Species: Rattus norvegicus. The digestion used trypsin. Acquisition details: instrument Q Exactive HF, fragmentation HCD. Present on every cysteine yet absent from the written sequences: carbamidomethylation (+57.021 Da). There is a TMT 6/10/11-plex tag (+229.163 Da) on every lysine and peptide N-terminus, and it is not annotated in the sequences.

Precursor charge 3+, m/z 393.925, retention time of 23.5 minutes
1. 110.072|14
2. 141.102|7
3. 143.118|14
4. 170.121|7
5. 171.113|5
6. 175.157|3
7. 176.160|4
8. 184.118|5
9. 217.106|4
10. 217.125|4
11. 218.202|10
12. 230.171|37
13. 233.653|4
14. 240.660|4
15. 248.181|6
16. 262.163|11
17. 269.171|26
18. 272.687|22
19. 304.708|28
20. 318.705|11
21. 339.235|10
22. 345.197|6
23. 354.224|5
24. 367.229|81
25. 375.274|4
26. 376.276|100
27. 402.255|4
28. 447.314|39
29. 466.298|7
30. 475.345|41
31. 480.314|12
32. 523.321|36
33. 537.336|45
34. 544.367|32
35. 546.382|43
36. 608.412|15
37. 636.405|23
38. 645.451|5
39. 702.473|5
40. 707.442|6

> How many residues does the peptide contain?
7 residues in total.

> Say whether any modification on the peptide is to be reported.
Modifications to report: none.

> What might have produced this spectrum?
HVGLPAK
Probability correct: 98%

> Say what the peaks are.
ion	m/z
imm H	110.072
int. GL-CO	143.118
int. GL	171.113
b_1++	184.118
tag ion	230.171
b_2++	233.653
b_3++	262.163
y_3++	272.687
b_4++	318.705
a_1+	339.235
b_1+	367.229
y_1+	376.276
y_2+	447.314
b_2+	466.298
b_3+	523.321
y_3+	544.367
a_4+	608.412
b_4+	636.405

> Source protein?
Glutaminase kidney isoform, mitochondrial (Gls, P13264), residues 480 to 486; number of other genes with the same peptide: 1.

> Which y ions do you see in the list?
y1, y2 and y3.

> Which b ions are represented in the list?
b1, b2, b3 and b4.

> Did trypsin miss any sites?
No missed sites.